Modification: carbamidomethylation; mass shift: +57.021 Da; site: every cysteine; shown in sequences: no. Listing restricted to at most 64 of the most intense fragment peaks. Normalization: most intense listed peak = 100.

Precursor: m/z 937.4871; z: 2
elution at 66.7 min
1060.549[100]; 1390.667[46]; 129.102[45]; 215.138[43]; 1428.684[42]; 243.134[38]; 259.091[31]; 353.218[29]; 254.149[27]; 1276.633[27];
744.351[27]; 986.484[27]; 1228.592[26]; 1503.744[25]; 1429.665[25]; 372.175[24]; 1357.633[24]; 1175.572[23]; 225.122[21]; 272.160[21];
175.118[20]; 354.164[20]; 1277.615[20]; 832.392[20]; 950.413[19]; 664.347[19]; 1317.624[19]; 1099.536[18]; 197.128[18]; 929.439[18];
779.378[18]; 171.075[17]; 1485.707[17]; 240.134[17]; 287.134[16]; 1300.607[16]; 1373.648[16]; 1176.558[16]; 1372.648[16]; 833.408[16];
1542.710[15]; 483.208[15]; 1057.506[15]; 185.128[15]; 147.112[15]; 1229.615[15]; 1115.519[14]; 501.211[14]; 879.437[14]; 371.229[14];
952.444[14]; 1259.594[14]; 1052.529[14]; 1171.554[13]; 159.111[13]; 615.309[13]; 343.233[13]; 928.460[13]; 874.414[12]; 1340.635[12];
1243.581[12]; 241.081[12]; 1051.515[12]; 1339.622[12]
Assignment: LASVLNTDPALDSELTSK, 99%
PTMs: none
Chemical formula: C80H136N20O31
Monoisotopic mass: 1872.9680 Da
Explained intensity: 36%
Precursor neutral mass: 1872.960 Da
Order not fixed by the main ion series: L1-A2, P9-L11, S13-S17
Matched peaks: 129.102 [y_1-H2O] | 147.112 [y_1] | 185.128 [b_2] | 254.149 [b_3-H2O] | 272.160 [b_3] | 343.233 [a_4] | 353.218 [b_4-H2O] | 371.229 [b_4] | 664.347 [y_6] | 779.378 [y_7] | 1060.549 [y_10] | 1175.572 [y_11] | 1259.594 [y_12-NH3] | 1276.633 [y_12] | 1372.648 [y_13-H2O] | 1373.648 [y_13-NH3] | 1390.667 [y_13] | 1503.744 [y_14]

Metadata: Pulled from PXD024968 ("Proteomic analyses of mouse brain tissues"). The sample was taken from Mus musculus. Digestion protease: trypsin. Measured on Q Exactive HF (HCD).